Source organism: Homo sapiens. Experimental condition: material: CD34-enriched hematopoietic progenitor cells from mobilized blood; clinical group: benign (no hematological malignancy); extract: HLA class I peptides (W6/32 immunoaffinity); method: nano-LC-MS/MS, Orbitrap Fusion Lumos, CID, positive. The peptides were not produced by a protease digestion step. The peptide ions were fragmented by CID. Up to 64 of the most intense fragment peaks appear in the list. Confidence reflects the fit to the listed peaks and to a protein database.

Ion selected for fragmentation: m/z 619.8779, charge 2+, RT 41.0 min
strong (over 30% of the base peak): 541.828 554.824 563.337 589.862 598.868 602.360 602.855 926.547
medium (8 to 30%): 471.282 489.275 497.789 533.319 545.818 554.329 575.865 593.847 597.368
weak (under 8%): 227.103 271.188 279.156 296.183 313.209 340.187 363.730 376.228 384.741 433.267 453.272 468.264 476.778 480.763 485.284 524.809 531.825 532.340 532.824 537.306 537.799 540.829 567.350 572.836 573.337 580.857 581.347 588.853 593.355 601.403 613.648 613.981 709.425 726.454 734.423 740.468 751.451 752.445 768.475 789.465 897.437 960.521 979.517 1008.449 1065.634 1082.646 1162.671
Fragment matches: 471.282 is y4; 740.468 is y6; 926.547 is y7; 1082.646 is y8; 541.828 is y8^2; 313.209 is b2; 768.475 is b5; 384.741 is b5^2; 433.267 is b6^2; 497.789 is b7^2; 554.329 is b8^2; 453.272 is y4-H2O; 532.824 is y8-H2O^2; 533.319 is y8-NH3^2; 296.183 is b2-NH3; 751.451 is b5-NH3; 376.228 is b5-NH3^2; 489.275 is b7-NH3^2; 545.818 is b8-NH3^2; 340.187 is int(PEL)
Suggested sequence: RRWLRPELL [confident]
PTMs: none
Monoisotopic mass: 1237.7408 Da
Mass error: +0.4 ppm
Explained intensity: 33%
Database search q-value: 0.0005
Protein match: Zinc finger protein 394 (ZNF394, Q53GI3)
Organism: Homo sapiens
Precursor neutral mass: 1237.741 Da
Stretches of unproven order: L4-R5